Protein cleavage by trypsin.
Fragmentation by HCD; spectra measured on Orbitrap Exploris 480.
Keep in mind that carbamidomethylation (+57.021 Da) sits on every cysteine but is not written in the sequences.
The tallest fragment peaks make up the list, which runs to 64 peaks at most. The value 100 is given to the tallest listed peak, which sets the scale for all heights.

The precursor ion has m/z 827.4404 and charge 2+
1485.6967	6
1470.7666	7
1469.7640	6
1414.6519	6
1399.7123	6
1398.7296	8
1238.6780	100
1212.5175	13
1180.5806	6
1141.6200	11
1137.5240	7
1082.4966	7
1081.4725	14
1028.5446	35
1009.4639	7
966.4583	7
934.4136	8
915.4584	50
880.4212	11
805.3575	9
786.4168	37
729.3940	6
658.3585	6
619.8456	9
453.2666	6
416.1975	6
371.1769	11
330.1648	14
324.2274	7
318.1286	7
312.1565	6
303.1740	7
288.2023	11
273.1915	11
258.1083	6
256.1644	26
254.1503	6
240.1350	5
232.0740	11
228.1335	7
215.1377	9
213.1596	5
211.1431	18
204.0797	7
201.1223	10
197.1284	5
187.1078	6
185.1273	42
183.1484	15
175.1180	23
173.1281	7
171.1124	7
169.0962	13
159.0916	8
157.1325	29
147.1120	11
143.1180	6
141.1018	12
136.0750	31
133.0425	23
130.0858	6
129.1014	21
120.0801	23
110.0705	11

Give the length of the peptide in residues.
Its length is 16 residues.

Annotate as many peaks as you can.
- 133.0425: immonium C(cam)
- 157.1325: a2
- 175.1180: y1
- 183.1484: internal-PL-CO
- 185.1273: b2
- 204.0797: internal-AC-CO
- 211.1431: internal-PL
- 228.1335: internal-NL
- 232.0740: internal-AC
- 256.1644: b3
- 258.1083: internal-EGA
- 303.1740: y3
- 324.2274: internal-PLL
- 416.1975: b4
- 453.2666: internal-PLLE
- 619.8456: y12++
- 658.3585: y6
- 729.3940: y7
- 786.4168: y8
- 915.4584: y9
- 1028.5446: y10
- 1141.6200: y11
- 1238.6780: y12
- 1469.7640: y14
- 1470.7666: y14 isotope

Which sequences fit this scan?
AIACPLLEGANLQGAR, confident